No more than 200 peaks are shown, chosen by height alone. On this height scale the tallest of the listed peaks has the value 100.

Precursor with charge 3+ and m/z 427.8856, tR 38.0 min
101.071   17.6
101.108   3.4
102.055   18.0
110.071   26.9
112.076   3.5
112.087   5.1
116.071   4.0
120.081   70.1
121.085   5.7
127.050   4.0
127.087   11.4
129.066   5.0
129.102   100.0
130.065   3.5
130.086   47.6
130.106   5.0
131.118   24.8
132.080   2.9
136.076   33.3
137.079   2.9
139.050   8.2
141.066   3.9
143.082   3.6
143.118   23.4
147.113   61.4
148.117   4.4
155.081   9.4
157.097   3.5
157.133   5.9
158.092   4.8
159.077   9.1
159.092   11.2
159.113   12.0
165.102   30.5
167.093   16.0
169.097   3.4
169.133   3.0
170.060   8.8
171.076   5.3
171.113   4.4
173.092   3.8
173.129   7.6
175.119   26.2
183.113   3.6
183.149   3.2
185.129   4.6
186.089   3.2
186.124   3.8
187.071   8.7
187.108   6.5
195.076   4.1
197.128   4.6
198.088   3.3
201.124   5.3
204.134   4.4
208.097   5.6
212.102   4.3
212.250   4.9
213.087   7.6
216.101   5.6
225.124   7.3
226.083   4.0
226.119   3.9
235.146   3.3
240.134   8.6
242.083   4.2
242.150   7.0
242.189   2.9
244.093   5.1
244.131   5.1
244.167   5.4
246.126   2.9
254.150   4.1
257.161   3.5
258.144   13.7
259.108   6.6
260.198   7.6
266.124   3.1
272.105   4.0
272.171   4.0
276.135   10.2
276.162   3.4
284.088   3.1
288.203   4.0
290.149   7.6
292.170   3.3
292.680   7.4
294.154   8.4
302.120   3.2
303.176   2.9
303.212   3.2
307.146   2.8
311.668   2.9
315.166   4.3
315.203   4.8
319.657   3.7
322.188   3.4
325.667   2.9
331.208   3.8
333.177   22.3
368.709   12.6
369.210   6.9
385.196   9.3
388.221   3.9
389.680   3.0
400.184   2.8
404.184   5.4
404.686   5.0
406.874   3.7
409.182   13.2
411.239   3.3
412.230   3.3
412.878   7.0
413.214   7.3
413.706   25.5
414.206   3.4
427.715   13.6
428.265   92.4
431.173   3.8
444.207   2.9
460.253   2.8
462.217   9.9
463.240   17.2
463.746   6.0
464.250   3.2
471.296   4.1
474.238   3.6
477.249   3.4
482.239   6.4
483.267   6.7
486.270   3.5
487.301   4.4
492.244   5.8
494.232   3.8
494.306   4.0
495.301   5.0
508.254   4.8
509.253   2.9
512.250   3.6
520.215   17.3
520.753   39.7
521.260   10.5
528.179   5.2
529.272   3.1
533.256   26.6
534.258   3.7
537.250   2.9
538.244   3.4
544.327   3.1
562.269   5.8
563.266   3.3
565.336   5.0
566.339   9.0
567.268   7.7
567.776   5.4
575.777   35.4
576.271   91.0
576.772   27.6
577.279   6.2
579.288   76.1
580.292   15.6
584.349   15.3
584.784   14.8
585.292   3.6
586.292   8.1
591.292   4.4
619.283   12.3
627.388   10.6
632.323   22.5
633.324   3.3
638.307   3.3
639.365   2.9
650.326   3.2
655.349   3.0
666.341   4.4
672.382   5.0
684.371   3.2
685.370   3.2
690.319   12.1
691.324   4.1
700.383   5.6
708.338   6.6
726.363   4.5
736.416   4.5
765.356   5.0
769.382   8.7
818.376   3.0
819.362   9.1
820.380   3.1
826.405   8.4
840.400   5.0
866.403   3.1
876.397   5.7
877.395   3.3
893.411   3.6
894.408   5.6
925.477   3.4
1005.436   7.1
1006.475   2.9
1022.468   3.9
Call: LQDVH[+57.0215]VAEGEK, probability 75%
Measured neutral mass: 1280.635 Da
Assigned peaks:
147.113: y1
333.177: y3
167.093: y3++
462.217: y4
533.256: y5
632.323: y6
826.405: y7
413.706: y7++
925.477: y8
463.240: y8++
520.753: y9++
584.784: y10++
242.150: b2
650.326: b5
325.667: b5++
129.102: y1-H2O
130.086: y1-NH3
258.144: y2-H2O
315.166: y3-H2O
444.207: y4-H2O
575.777: y10-H2O++
576.271: y10-NH3++
225.124: b2-NH3
409.182: DVH[+57.0215] internal
494.232: H[+57.0215]VAE internal
508.254: DVH[+57.0215]V internal
101.071: Imm-Q
101.108: Imm-K
102.055: Imm-E
110.071: Imm-H
130.106: y1-H2O iso1
148.117: y1 iso1
414.206: y7++ iso1
463.746: y8++ iso1
464.250: y8++ iso2
509.253: DVH[+57.0215]V internal iso1
534.258: y5 iso1
576.772: y10-NH3++ iso1
577.279: y10-NH3++ iso2
633.324: y6 iso1

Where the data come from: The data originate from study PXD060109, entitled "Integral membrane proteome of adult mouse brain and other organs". Sample species: Mus musculus. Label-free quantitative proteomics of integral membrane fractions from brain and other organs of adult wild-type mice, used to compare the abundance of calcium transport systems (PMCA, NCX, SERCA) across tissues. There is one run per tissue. Sample conditions: genotype: wild type; material: bladder; extract: integral membrane fraction (carbonate-extracted); time: adult. Digestion of the proteins employed trypsin.